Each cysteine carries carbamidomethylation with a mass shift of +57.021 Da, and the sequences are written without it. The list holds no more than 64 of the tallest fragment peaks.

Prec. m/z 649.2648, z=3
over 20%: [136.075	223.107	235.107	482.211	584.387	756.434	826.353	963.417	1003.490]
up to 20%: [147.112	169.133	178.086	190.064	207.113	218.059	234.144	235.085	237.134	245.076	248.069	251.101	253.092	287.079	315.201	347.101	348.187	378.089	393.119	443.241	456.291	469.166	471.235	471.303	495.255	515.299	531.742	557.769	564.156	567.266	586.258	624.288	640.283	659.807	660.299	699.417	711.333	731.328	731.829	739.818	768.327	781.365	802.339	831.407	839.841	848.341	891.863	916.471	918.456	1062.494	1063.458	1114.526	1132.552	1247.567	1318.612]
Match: YSCGCADESCGDLRPAK - confident
Modifications: only the fixed ones | Calculated mass: 1944.7764 Da | Mass error: -2.0 ppm | Intensity explained: 59% | Backbone bonds with an ion: 15 of 16 | From protein: Uncharacterized protein (PANT1444_LOCUS18593, A0A7S0HZF2) | Position in protein: 122-138 | Order not fixed by the main ion series: P15-A16
Ion assignments: 147.112 [y1]; 315.201 [y3]; 471.303 [y4]; 584.387 [y5]; 699.417 [y6]; 756.434 [y7]; 916.471 [y8]; 1003.490 [y9]; 1132.552 [y10]; 1247.567 [y11]; 624.288 [y11^2]; 1318.612 [y12]; 659.807 [y12^2]; 739.818 [y13^2]; 768.327 [y14^2]; 848.341 [y15^2]; 891.863 [y16^2]; 251.101 [b2]; 1114.526 [y10-H2O]; 557.769 [y10-H2O^2]; 839.841 [y15-NH3^2]; 393.119 [b3-H2O]; 223.107 [a2]; 190.064 [internal-CG-CO]; 218.059 [internal-CG]; 245.076 [internal-DE]; 248.069 [internal-SC]; 347.101 [internal-CAD]; 378.089 [internal-CGC]; 136.075 [imm Y]

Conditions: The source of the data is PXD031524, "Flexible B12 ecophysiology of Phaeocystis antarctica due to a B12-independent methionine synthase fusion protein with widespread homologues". The sample was prepared from Phaeocystis antarctica. Protease for the digest: trypsin. Acquisition was done on Q Exactive.